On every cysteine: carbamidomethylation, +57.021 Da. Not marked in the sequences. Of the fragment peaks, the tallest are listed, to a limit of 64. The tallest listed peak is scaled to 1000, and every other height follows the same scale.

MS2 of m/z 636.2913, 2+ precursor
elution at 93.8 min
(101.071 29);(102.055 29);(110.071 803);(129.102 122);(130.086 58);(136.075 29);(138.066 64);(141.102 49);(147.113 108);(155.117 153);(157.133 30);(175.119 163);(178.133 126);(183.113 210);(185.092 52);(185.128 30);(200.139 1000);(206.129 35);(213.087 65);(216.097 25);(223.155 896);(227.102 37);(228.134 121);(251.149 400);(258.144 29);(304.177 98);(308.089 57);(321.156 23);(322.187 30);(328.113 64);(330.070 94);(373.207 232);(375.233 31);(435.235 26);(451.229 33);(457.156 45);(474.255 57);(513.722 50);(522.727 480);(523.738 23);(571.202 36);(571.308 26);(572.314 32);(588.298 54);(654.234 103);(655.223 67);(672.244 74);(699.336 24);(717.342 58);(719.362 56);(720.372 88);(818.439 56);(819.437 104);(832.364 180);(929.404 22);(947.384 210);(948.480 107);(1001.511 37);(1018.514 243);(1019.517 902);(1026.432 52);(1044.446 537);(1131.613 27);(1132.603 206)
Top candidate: NLPDDENTPEK 0.99
Calculated mass: 1270.5677 Da
Intensity explained: 37%
Cleavages seen: 7 of 10
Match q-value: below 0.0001
Measured neutral mass: 1270.568 Da
Order not shown by the fragments: N1-L2, P3-D4, P9-E10
Annotation: 147.113 -> y(1), 373.207 -> y(3), 474.255 -> y(4), 588.298 -> y(5), 717.342 -> y(6), 832.364 -> y(7), 1044.446 -> y(9), 522.727 -> y(9)^2, 228.134 -> b(2), 129.102 -> y(1)-H2O, 130.086 -> y(1)-NH3, 258.144 -> y(2)-H2O, 699.336 -> y(6)-H2O, 1026.432 -> y(9)-H2O, 513.722 -> y(9)-H2O^2, 200.139 -> a(2), 328.113 -> int PDD, 457.156 -> int PDDE, 571.202 -> int PDDEN, 672.244 -> int PDDENT, 102.055 -> imm(E)
Probably mixed in: HIAEVSQEVTR (2+, m/z 634.83): 175.119 -> y(1), 251.149 -> b(2), 322.187 -> b(3), 375.233 -> y(3), 451.229 -> b(4), 719.362 -> y(6), 818.439 -> y(7), 1018.514 -> y(9)

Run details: This sample is of Danio rerio origin. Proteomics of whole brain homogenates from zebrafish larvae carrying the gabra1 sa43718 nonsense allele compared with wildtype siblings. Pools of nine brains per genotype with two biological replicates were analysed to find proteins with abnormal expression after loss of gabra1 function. The sample: material: whole brain homogenate. Cleavage enzyme: trypsin. MS/MS acquired on Q Exactive.